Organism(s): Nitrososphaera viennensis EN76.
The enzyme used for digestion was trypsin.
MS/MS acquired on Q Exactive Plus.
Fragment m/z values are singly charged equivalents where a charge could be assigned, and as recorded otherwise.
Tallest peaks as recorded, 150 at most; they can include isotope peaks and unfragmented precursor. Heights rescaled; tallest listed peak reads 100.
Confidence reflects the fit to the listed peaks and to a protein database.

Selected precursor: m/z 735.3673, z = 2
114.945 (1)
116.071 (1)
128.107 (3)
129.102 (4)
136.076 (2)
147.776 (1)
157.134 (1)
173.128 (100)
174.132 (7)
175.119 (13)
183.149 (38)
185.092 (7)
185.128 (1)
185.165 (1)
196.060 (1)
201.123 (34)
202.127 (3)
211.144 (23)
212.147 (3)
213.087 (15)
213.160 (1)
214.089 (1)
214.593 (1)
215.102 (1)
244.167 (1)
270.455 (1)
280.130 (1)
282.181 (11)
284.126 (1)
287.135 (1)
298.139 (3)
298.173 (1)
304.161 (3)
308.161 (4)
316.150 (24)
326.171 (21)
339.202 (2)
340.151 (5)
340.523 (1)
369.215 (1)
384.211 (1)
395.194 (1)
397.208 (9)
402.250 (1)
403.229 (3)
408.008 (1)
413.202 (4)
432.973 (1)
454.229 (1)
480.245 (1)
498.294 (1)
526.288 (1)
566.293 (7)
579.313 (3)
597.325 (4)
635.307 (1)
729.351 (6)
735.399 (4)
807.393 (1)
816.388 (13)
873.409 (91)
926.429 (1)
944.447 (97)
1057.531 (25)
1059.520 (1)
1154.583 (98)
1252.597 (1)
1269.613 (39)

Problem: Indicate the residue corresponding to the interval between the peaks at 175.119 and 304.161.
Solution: The distance between the peaks is 129.042, which fits the residue mass of glutamate (E), 129.043.

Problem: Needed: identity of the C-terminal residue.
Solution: The residue is arginine (R).

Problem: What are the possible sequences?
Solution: TVDPLAGSYYVER (confidence 99%)

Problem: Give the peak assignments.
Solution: y1 175.119, y2 304.161, y3 403.229, y4 566.293, y5 729.351, y6 816.388, y7 873.409, y8 944.447, y9 1057.531, y10 1154.583, y11 1269.613, y11²⁺ 635.307, b2 201.123, b3 316.150, b4 413.202, b5 526.288, b6 597.325, y2-NH3 287.135, y8-H2O 926.429, b3-H2O 298.139, b4-H2O 395.194, b6-H2O 579.313, a2 173.128, a5 498.294, LA-CO internal 157.134, PL-CO internal 183.149, DP-CO internal 185.092, LA internal 185.128, PL internal 211.144, DP internal 213.087, VD internal 215.102, PLA internal 282.181, DPL internal 326.171, PLAG internal 339.202, DPLA internal 397.208, Y immonium 136.076, a2 M+1 174.132, b2 M+1 202.127, PL internal M+1 212.147, DP internal M+1 214.089

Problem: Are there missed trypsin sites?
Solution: No site was missed.

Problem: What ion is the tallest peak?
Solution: m/z 173.128 represents a2, namely the first 2 residues (TV), charge 1+, minus CO.

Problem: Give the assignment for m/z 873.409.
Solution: You are looking at y7 at m/z 873.409, which corresponds to the last 7 residues (GSYYVER), charge 1+.